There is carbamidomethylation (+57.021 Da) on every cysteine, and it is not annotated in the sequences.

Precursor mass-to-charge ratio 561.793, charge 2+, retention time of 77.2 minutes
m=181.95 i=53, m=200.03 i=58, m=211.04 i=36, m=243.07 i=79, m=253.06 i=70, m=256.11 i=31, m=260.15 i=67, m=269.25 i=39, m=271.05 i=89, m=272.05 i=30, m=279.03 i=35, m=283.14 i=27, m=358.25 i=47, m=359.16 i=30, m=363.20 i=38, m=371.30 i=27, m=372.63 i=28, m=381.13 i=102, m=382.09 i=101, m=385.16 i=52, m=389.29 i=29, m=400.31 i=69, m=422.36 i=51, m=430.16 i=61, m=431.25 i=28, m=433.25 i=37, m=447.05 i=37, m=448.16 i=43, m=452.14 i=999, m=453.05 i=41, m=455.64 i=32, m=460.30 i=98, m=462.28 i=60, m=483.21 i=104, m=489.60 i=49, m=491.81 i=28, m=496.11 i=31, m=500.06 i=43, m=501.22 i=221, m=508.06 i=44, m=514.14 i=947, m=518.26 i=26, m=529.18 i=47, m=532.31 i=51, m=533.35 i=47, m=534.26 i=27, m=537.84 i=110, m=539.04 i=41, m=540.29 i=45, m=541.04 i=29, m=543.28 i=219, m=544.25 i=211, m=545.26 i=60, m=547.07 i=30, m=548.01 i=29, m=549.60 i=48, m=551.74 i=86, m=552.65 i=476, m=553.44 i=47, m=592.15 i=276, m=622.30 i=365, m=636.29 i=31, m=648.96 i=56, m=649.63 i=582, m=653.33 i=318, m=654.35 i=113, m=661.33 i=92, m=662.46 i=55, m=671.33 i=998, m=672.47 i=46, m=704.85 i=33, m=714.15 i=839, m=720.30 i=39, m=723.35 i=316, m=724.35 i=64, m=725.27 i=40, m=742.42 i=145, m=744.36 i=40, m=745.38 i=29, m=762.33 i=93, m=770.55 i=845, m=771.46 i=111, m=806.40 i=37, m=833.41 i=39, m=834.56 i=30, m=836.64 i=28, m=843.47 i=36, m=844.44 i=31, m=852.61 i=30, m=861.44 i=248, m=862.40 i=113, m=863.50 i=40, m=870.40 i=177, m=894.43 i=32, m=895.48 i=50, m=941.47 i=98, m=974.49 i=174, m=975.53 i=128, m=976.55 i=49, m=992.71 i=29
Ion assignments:
ion	m/z
y1	181.95
y2	253.06
y3	381.13
y4	452.14
y6	622.30
y7	723.35
b5	501.22
b7	671.33
b8	742.42
b9	870.40
b10	941.47
b5-H2O	483.21
b6-H2O	540.29
b7-H2O	653.33
parent-H2O++	552.65
y4 isotope	453.05
b7 isotope	672.47
Candidate: GQTLTGIAQAY (firm)
Calculated mass: 1121.5717 Da
Bond coverage: 6 of 10
Protein: Spore germination protein (HNR31_003768, A0A7V9ZAC4)
Residues: 9-19
Precursor neutral mass: 1121.571 Da

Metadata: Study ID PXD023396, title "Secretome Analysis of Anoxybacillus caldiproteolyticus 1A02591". This sample is of Thermaerobacillus caldiproteolyticus origin. Conditions of this sample: strain: 1A02591; material: culture supernatant (secretome); medium: casein medium (0.3% casein, 0.2% yeast extract, artificial seawater, pH 7.5); time: 12 h growth at 55°C; extract: TCA/acetone precipitated proteins, trypsin digest; genome: JAEILW000000000. Protein digestion was performed with trypsin. The measurements used LTQ Orbitrap Elite as the mass spectrometer and CID for fragmentation. Fragment masses are of low resolution, good to about 0.5 m/z.